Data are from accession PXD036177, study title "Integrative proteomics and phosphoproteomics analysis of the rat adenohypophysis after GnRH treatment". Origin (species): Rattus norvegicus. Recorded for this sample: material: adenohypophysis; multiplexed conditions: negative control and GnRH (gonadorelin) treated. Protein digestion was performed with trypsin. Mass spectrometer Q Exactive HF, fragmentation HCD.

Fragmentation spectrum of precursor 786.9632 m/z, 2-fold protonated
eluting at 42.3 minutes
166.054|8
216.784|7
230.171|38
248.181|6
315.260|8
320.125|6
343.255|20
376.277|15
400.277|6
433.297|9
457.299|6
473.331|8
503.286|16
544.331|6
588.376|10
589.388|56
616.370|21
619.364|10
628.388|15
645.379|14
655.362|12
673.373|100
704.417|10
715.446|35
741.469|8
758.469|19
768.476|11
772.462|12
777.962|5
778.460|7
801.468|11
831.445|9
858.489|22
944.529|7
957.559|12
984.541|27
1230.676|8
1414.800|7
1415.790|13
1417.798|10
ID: [TMT6plex]-IC[Carbamidomethyl]IVGPN[Deamidated]GVGK[TMT6plex]
Confidence: almost certain
Theoretical neutral mass: 1571.9111 Da
Precursor error: +0.5 ppm
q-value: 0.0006
Residues the ladder does not order: G8-V9
Marked peaks:
230.171	tag ion
315.260	a(1)
343.255	b(1)
376.277	y(1)
433.297	y(2)
503.286	b(2)
588.376	a(3)
589.388	y(4)
616.370	b(3)
704.417	y(5)
715.446	b(4)
772.462	b(5)
777.962	precursor-H2O^2+
778.460	precursor-H2O^2+ isotope
801.468	y(6)
858.489	y(7)
957.559	y(8)
984.541	b(7)
1230.676	y(10)